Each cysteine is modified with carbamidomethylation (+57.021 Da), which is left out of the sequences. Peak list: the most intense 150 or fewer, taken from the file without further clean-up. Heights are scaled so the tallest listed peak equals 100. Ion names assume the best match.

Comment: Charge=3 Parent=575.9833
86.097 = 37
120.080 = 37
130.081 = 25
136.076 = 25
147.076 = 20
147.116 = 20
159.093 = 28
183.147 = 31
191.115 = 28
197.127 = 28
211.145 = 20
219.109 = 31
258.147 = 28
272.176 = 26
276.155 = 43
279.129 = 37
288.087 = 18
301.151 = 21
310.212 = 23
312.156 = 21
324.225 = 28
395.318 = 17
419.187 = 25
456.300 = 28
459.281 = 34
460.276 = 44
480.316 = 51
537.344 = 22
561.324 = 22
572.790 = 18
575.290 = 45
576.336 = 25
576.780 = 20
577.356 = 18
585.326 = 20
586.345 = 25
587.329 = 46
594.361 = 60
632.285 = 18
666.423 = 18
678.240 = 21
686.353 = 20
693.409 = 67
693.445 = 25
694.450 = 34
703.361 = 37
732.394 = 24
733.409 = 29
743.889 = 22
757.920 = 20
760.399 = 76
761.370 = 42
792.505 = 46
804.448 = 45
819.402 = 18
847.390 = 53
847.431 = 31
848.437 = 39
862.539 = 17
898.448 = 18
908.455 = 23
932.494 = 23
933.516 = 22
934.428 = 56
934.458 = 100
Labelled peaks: 276.155 y2+ +EK | 460.276 y4+ +AL | 703.361 y6+ +QD | 847.431 y8+ +SG | 934.458 y9+ +S | 197.127 b2+ +VP | 310.212 b3+ +I | 480.316 b5+ +IG | 792.505 b9+ | 258.147 y2-H2O+ | 301.151 int(GGVS) | 324.225 int(PII) | 86.097 imm L/I
Proposed peptide: VPIIGVGGVSSGQDALEK
Assignment confidence: probable, 90%
Alternatives: n/a
Chemical formula: C75H128N20O26 | Mass error: -1.6 ppm | Explained intensity: 25% | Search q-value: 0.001 | Source protein: Dihydroorotate dehydrogenase (quinone), mitochondrial (DHODH, Q02127) | Position in protein: 327-344 | Taxon: Homo sapiens | Precursor neutral mass: 1724.928 Da

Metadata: Species of origin: Homo sapiens. Recorded for this sample: material: induced pluripotent stem cells; strain: 32R1-P32. The sample was digested using trypsin. Spectra were acquired on TripleTOF 5600.